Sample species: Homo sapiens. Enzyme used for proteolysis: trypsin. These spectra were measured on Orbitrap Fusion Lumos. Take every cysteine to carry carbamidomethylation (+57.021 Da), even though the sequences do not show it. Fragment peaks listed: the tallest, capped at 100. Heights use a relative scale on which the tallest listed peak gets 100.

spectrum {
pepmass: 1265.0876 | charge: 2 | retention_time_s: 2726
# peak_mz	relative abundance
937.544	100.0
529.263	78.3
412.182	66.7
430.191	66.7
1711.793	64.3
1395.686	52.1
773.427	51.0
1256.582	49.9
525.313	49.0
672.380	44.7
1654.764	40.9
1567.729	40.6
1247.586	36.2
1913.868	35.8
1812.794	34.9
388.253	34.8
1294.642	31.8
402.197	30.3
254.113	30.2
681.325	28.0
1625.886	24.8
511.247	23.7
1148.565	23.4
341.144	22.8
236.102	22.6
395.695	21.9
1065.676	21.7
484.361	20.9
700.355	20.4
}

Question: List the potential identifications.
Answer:
- PSSSAVSTTGSGDTEQTYTFHGALK (0.98)

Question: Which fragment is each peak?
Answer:
b3-H2O: 254.113
b4-H2O: 341.144
y4: 388.253
a5: 402.197
b5-H2O: 412.182
b5: 430.191
b6-H2O: 511.247
y5: 525.313
b6: 529.263
y6: 672.380
y7: 773.427
y10-NH3: 1148.565
precursor-NH3²⁺: 1256.582
y11: 1294.642
y12: 1395.686
y14: 1567.729
y15: 1654.764
y16: 1711.793
y18: 1913.868

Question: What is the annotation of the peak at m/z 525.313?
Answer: m/z 525.313 is assigned as y5, that is, the last 5 residues (HGALK), charge 1+.

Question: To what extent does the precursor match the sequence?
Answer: Calculated m/z: 1265.0906; error: -2.4 ppm.

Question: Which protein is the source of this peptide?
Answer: Transmembrane protein 72 (TMEM72, A0PK05), residues 152 to 176.